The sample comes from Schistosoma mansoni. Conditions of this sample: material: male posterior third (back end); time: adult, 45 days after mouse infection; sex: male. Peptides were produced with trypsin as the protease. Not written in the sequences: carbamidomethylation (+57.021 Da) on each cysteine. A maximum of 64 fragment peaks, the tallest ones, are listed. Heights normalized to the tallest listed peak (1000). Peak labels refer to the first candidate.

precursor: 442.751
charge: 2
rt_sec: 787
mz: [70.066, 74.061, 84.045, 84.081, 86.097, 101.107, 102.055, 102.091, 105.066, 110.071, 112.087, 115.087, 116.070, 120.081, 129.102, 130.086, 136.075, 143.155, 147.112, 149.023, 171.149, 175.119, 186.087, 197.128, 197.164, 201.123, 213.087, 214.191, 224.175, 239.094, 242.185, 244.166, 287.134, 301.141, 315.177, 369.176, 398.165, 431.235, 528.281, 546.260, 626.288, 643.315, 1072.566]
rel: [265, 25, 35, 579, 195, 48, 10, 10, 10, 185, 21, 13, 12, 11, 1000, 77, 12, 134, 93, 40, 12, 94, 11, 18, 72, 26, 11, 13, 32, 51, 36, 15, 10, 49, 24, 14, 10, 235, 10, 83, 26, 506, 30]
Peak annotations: 84.081 (imm K-NH3), 643.315 (y6+), 70.066 (imm P), 431.235 (y4+), 86.097 (imm L/I), 175.119 (y1+), 546.260 (y5+), 101.107 (a1+), 242.185 (b2+), 84.045 (imm Q-NH3), 224.175 (b2-H2O+), 626.288 (y6-NH3+), 112.087 (imm R-NH3), 214.191 (a2+), 398.165 (PDGQ internal)
Rank 1: KIPDGQAR
Confidence: confident
Modified residues: none
Formula: C37H65N13O12
Monoisotopic mass: 883.4876 Da
Intensity explained: 52%
Cleavages seen: 4 of 7
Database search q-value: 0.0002
Stretches of unproven order: K1-I2, G5-A7